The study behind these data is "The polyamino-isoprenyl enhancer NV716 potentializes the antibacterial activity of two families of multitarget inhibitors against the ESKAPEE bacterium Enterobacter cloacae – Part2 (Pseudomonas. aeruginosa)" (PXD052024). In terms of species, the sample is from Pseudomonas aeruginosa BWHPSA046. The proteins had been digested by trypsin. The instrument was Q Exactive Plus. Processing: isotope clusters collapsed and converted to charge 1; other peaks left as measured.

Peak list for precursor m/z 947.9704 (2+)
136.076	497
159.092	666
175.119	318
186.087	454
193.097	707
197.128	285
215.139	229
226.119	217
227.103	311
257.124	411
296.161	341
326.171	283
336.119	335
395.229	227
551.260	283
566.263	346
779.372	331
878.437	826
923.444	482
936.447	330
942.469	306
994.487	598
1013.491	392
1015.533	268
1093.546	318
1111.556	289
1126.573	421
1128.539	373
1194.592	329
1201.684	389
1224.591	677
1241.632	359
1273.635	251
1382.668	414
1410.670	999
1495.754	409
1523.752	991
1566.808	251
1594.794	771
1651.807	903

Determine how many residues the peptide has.
16 amino acid residues.

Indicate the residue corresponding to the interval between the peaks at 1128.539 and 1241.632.
Peak-to-peak difference 113.093; matches leucine or isoleucine (L/I), residue mass 113.084.

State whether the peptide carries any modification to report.
No modifications to list.

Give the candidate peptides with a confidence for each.
1. LTEYFLADRDWLAGQP 99%

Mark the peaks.
1410.670 = b11, 1523.752 = b12, 1651.807 = b14, 1594.794 = b13, 1224.591 = b10, 159.092 = Imm-W, 136.076 = Imm-Y, 186.087 = int. GQ, 1382.668 = a11, 257.124 = int. AGQ, 1495.754 = a12, 1128.539 = y10, 1241.632 = y11, 227.103 = y2-NH3, 942.469 = y8, 197.128 = b2-H2O, 326.171 = b3-H2O, 215.139 = b2, 226.119 = y2-H2O

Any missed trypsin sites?
1: after R9.

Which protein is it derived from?
Oxygen-dependent coproporphyrinogen-III oxidase (hemF, P43898), residues 290 to 305.